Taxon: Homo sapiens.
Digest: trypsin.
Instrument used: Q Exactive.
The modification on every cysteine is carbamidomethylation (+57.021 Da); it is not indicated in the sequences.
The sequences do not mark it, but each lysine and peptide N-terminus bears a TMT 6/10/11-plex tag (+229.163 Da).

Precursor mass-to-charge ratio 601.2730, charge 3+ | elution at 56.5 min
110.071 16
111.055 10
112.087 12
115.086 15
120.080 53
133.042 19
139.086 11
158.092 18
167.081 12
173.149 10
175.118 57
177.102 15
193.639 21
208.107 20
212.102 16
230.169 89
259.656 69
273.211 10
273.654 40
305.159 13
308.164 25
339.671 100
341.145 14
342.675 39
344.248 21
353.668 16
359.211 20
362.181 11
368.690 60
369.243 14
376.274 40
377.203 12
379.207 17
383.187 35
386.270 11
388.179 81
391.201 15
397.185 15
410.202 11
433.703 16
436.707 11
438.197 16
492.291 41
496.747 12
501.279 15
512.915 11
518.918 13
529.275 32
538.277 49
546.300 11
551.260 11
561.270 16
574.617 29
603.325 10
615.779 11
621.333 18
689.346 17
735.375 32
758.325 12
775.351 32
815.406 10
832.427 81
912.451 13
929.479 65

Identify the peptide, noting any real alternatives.
RCCS[+79.9663]PPNELGFR
Confidence: confident, 99%

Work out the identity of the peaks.
230.169: intact tag
832.427: y7
388.179: b4-H3PO4++
929.479: y8
175.118: y1
120.080: imm(F)
492.291: y4
273.654: b2++
735.375: y6
775.351: b4-H3PO4
529.275: b2-NH3
193.639: b1++
133.042: imm(C(cam))
158.092: y1-NH3
621.333: y5
379.207: y3
353.668: b3++
212.102: PN internal
438.197: PPNE internal
341.145: PNE internal
305.159: y2-NH3
912.451: y8-NH3
112.087: imm(R-NH3)
546.300: b2
386.270: b1
362.181: y3-NH3
436.707: b5-H3PO4++
815.406: y7-NH3
603.325: y5-H2O

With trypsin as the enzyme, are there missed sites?
The peptide has 1, after R1.